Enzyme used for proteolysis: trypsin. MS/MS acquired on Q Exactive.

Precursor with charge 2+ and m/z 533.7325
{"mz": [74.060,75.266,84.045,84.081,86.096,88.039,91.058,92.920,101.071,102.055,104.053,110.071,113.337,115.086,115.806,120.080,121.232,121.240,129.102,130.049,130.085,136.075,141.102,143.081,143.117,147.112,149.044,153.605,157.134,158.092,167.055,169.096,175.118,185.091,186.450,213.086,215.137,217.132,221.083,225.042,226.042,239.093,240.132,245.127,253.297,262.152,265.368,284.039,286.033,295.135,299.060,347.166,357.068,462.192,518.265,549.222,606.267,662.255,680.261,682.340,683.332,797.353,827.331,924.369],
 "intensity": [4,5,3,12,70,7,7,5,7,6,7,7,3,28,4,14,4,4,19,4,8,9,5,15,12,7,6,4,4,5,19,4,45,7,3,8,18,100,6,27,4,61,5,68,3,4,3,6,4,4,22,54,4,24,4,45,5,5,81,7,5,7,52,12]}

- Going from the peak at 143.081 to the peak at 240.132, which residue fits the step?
  Between the peaks lies a gap of 97.051, matching proline (P), for which the residue mass is 97.053.

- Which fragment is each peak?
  {"y1": 175.118, "y3": 347.166, "y4": 462.192, "y5": 549.222, "y6": 680.261, "y7": 827.331, "b2": 143.081, "b3": 240.132, "y1-NH3": 158.092, "y6-H2O": 662.255, "a2": 115.086, "imm(D)": 88.039, "imm(M)": 104.053, "imm(F)": 120.080}

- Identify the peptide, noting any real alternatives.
  AAPFMSN[Deamidated]GDR
Probability correct: 99%

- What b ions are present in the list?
  b2 and b3.